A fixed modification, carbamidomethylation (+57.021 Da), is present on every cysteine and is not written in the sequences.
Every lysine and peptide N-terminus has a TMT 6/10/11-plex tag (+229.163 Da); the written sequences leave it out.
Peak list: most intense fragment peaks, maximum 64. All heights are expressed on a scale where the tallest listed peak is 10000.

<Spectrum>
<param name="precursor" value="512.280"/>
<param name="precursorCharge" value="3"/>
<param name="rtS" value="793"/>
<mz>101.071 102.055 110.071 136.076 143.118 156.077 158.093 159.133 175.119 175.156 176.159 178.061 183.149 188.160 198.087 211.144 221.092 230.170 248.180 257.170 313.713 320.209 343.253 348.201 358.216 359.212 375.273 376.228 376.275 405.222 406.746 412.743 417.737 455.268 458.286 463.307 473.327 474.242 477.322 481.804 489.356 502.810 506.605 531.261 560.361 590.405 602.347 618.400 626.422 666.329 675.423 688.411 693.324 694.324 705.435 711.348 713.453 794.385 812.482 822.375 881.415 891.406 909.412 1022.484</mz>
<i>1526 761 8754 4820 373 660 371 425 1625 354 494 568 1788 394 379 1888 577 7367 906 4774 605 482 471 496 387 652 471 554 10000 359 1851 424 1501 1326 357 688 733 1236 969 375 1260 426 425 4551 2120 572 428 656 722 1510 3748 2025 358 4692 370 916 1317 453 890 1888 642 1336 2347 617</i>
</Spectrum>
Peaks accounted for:
| m/z | ion |
|---|---|
| 376.275 | y1 |
| 257.170 | y2²⁺ |
| 626.422 | y3 |
| 313.713 | y3²⁺ |
| 713.453 | y4 |
| 359.212 | b1 |
| 474.242 | b2 |
| 531.261 | b3 |
| 694.324 | b4 |
| 822.375 | b5 |
| 909.412 | b6 |
| 1022.484 | b7 |
| 412.743 | y5-NH3²⁺ |
| 891.406 | b6-H2O |
| 666.329 | a4 |
| 794.385 | a5 |
| 881.415 | a6 |
| 506.605 | parent-NH3³⁺ |
| 221.092 | internal GY |
| 101.071 | imm(Q) |
| 102.055 | imm(E) |
| 110.071 | imm(H) |
| 136.076 | imm(Y) |
| 230.170 | tag ion |
Assignment: EN(+0.98)GYQSLHK
Probability: 99%
Close rivals: nothing close
Monoisotopic mass: 1533.8193 Da; Share of listed intensity explained: 64%; From protein: Chromodomain helicase DNA binding protein 2 (CHD2, A0A8V0Z847); Taxon: Gallus gallus; Order taken from the database: none

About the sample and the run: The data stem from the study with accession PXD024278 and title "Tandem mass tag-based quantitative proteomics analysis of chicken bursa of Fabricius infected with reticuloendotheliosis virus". Organism: Gallus gallus. Sample details: strain: specific-pathogen-free chicken; material: bursa of Fabricius; fraction: 5. Enzyme used for proteolysis: trypsin. Acquired on Q Exactive Plus with HCD.